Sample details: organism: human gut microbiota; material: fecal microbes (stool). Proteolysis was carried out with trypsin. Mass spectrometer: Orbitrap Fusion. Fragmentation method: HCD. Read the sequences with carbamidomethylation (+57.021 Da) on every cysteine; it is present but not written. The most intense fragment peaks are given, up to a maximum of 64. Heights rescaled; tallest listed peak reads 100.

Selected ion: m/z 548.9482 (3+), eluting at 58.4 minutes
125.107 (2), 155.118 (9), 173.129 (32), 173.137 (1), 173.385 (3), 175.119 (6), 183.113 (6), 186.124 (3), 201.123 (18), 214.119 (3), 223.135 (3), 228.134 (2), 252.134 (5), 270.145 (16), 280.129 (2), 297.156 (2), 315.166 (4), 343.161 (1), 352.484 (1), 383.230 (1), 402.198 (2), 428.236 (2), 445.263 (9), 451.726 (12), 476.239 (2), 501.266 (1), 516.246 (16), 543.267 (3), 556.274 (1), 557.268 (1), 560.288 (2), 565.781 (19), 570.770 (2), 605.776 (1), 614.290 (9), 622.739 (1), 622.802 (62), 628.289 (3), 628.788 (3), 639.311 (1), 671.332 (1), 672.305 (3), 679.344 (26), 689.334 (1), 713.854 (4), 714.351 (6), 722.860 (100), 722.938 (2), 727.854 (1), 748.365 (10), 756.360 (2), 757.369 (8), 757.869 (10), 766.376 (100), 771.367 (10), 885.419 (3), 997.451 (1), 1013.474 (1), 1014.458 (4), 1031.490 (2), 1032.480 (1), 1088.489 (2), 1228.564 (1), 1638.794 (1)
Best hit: LSSINVENVES[Formyl]NRR
Confidence: 90%
Calculated monoisotopic mass: 1643.8227 Da
Bonds covered: 11 of 13
Order not shown by the fragments: N8-V9, N12-R13
Ions assigned: 173.129 a2 | 175.119 y1 | 183.113 b2-H2O | 186.124 internal NV-CO | 201.123 b2 | 214.119 internal NV | 223.135 y3++ | 228.134 internal IN | 270.145 b3-H2O | 297.156 internal SIN-H2O | 315.166 internal SIN | 343.161 internal NVE | 383.230 b4-H2O | 402.198 internal SSIN | 428.236 y3-NH3 | 445.263 y3 | 451.726 y7++ | 516.246 y8++ | 543.267 prec-NH3+++ | 557.268 y9-NH3++ | 560.288 y4 | 565.781 y9++ | 614.290 y10-NH3++ | 622.802 y10++ | 672.305 y5-NH3 | 679.344 y11++ | 689.334 y5 | 713.854 y12-H2O++ | 714.351 y12-NH3++ | 722.860 y12++ | 757.369 y13-H2O++ | 757.869 y13-NH3++ | 766.376 y13++ | 771.367 y6-NH3 | 885.419 y7-NH3 | 1013.474 y8-H2O | 1014.458 y8-NH3 | 1031.490 y8